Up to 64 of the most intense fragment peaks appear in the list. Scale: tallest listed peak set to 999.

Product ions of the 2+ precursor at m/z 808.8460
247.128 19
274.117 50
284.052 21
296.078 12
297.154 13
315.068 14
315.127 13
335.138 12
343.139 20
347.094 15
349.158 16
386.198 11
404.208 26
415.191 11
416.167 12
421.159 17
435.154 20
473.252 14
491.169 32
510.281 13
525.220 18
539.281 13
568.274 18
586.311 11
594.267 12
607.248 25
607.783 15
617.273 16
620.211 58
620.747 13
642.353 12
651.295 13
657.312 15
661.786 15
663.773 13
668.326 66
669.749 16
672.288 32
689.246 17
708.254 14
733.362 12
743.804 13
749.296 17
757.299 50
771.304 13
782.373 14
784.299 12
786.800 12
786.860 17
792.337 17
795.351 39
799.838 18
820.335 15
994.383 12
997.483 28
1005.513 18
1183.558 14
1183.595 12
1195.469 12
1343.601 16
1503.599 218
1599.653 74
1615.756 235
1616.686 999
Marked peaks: y4 404.208; y6 +TY 668.326; y9 +SLE 997.483; y11 +GE 1183.558; y12 +C[Carbamidomethyl] 1343.601; y12++ 672.288; y13 +C[Carbamidomethyl] 1503.599; b2 +IC[Carbamidomethyl] 274.117; b4 +C[Carbamidomethyl]G 491.169; b5 +E 620.211; b7 +SL 820.335; y4-H2O 386.198; y6-NH3 651.295; y12-NH3++ 663.773; y13-NH3++ 743.804; b6-H2O 689.246; b10-H2O 1195.469; a7 792.337; prec-H2O++ 799.838; prec 1616.686
Top candidate: IC[Carbamidomethyl]C[Carbamidomethyl]GESLETYEAGK, 0.99
Elemental formula: C66H105N17O26S2
Calculated monoisotopic mass: 1615.6858 Da
Share of listed intensity explained: 63%
Bond coverage: 8 of 13
Observed mass: 1615.677 Da
Residues the ladder does not order: S6-L7, T9-Y10, E11-K14

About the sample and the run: Digestion enzyme: trypsin.